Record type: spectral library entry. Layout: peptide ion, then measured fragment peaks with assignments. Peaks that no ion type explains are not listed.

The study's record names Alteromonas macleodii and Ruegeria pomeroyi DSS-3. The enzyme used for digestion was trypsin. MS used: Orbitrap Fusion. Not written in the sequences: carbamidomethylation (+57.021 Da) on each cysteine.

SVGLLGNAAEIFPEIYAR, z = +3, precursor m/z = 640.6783
748.398 ... 100 (y6)
895.467 ... 33 (y7)
159.113 ... 31 (a2)
522.304 ... 26 (y4)
374.702 ... 25 (y6++)
227.102 ... 22 (internal-PE)
175.119 ... 18 (y1)
207.113 ... 17 (internal-YA-CO)
244.129 ... 17 (b3)
651.346 ... 15 (y5)
187.108 ... 13 (b2)
199.107 ... 12 (internal-PE-CO)
1137.592 ... 9 (y9)
1008.552 ... 9 (y8)
340.187 ... 8 (internal-PEI)
235.108 ... 8 (internal-YA)
357.213 ... 5 (b4)
409.218 ... 5 (y3)
246.155 ... 4 (y2)
158.092 ... 4 (y1-NH3)
731.368 ... 4 (y6-NH3)
329.219 ... 4 (a4)
624.333 ... 3 (b7-NH3)
695.365 ... 3 (b8-NH3)
392.190 ... 3 (y3-NH3)
226.119 ... 3 (b3-H2O)
694.391 ... 3 (b8-H2O)
339.202 ... 3 (b4-H2O)
452.284 ... 3 (b5-H2O)
227.176 ... 2 (internal-LL)
169.097 ... 2 (b2-H2O)
186.086 ... 2 (internal-NA)
201.087 ... 2 (internal-AE)
172.072 ... 2 (internal-GN)
173.093 ... 2 (internal-AE-CO)
157.109 ... 2 (y1-H2O)
Confidence: 0.99

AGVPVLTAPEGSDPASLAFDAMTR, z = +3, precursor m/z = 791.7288
811.374 ... 100 (y7)
740.337 ... 91 (y6)
478.244 ... 64 (y4)
486.182 ... 50 (internal-PEGSD)
1011.490 ... 44 (y9)
1179.581 ... 42 (y11)
593.269 ... 36 (y5)
924.458 ... 30 (y8)
238.118 ... 28 (internal-PAS-H2O)
310.212 ... 23 (internal-PVL)
175.119 ... 20 (y1)
709.423 ... 17 (b8)
482.297 ... 17 (internal-PVLTA)
1161.567 ... 15 (y11-H2O)
1194.597 ... 15 (b13)
256.129 ... 15 (internal-PAS)
537.339 ... 14 (b6)
424.256 ... 14 (b5)
369.212 ... 13 (internal-PASL)
691.412 ... 13 (b8-H2O)
325.187 ... 13 (b4)
1082.527 ... 13 (y10)
833.382 ... 12 (y16++ iso1)
638.387 ... 11 (b7)
407.207 ... 11 (y3)
284.123 ... 10 (internal-PEG)
832.881 ... 10 (y16++)
228.134 ... 10 (b3)
276.166 ... 9 (y2)
590.299 ... 9 (y11++)
411.258 ... 9 (internal-PVLT)
259.139 ... 9 (y2-NH3)
334.139 ... 8 (internal-AFD)
532.766 ... 7 (y10-H2O++)
1431.704 ... 7 (b16-H2O)
396.262 ... 6 (a5)
581.294 ... 6 (y11-H2O++)
620.376 ... 6 (b7-H2O)
509.345 ... 6 (a6)
1438.669 ... 6 (y14)
Confidence: 0.99

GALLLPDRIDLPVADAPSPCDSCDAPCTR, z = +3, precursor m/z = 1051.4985
669.745 ... 100 (y11++)
533.249 ... 96 (y4)
1522.567 ... 95 (y13)
604.284 ... 66 (y5)
242.150 ... 62 (b3)
1630.919 ... 56 (b16)
1559.891 ... 55 (b15)
355.234 ... 49 (b4)
1338.476 ... 48 (y11)
1177.695 ... 47 (b11)
761.786 ... 45 (y13++)
1064.618 ... 43 (b10)
966.373 ... 30 (y8)
197.128 ... 28 (internal-PV)
383.192 ... 23 (internal-PVAD)
175.118 ... 22 (y1)
169.133 ... 18 (internal-PV-CO)
1081.403 ... 17 (y9)
327.238 ... 17 (a4)
1425.514 ... 17 (y12)
468.319 ... 16 (b5)
710.383 ... 15 (internal-PDRIDL)
597.297 ... 15 (internal-PDRID)
1343.089 ... 15 (y24++)
1593.623 ... 14 (y14)
373.117 ... 8 (internal-PCD)
310.211 ... 8 (internal-LPV)
185.091 ... 8 (internal-PS)
1217.581 ... 8 (b23++)
440.321 ... 8 (a5)
1708.642 ... 8 (y15)
258.090 ... 7 (internal-PC)
201.122 ... 7 (internal-ID-CO)
879.347 ... 7 (y7)
637.874 ... 7 (b12++)
1373.798 ... 7 (b13)
1241.434 ... 6 (y10)
157.097 ... 5 (internal-PS-CO)
516.228 ... 5 (y4-NH3)
229.118 ... 5 (internal-ID)
454.229 ... 5 (internal-PVADA)
214.154 ... 4 (a3)
227.175 ... 4 (internal-LL)
187.070 ... 4 (internal-AD)
211.144 ... 4 (internal-LP)
169.097 ... 4 (internal-AP)
199.180 ... 3 (internal-LL-CO)
167.081 ... 3 (internal-PS-H2O)
Confidence: 0.99

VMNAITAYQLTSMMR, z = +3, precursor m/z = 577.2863
625.278 ... 100 (y5)
738.362 ... 83 (y6)
175.119 ... 66 (y1)
524.232 ... 49 (y4)
203.121 ... 41 (a2)
437.200 ... 26 (y3)
317.125 ... 22 (internal-MNA)
849.394 ... 20 (y7-NH3)
866.415 ... 20 (y7)
231.116 ... 20 (b2)
158.092 ... 19 (y1-NH3)
416.196 ... 19 (b4)
289.133 ... 18 (y2-NH3)
345.159 ... 16 (b3)
299.171 ... 16 (internal-NAI)
1202.568 ... 9 (y10 iso1)
1029.488 ... 9 (y8)
1201.559 ... 8 (y10)
1100.510 ... 6 (y9)
529.280 ... 6 (b5)
1011.470 ... 6 (y8-H2O)
683.355 ... 6 (b7-H2O)
612.311 ... 6 (b6-H2O)
363.166 ... 5 (internal-AYQ)
424.709 ... 5 (y7-H2O++)
Confidence: 0.99

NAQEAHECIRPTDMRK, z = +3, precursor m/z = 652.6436
434.254 ... 100 (y3)
821.889 ... 56 (y13++)
158.092 ... 45 (a2)
757.371 ... 39 (y12++)
721.852 ... 32 (y11++)
885.921 ... 30 (y14++)
186.087 ... 25 (b2)
314.146 ... 21 (b3)
813.379 ... 17 (y13-NH3++)
877.411 ... 16 (y14-NH3++)
614.964 ... 14 (y15+++ iso1)
761.839 ... 14 (b13++)
646.969 ... 14 (parent-NH3+++)
614.629 ... 11 (y15+++)
812.884 ... 11 (y13-H2O++)
297.119 ... 11 (b3-NH3)
747.380 ... 10 (y6)
258.108 ... 10 (internal-QE)
588.802 ... 10 (y9++)
200.103 ... 8 (internal-AQ)
443.187 ... 7 (b4)
329.145 ... 7 (internal-AQE)
753.327 ... 7 (b13-NH3++)
590.951 ... 6 (y14+++)
876.915 ... 6 (y14-H2O++)
713.339 ... 6 (y11-NH3++)
417.227 ... 4 (y3-NH3)
288.149 ... 4 (internal-MR)
426.161 ... 4 (b4-NH3)
921.441 ... 4 (y15++)
209.103 ... 4 (internal-AH)
169.061 ... 4 (b2-NH3)
644.319 ... 3 (y10-H2O++)
Confidence: 0.99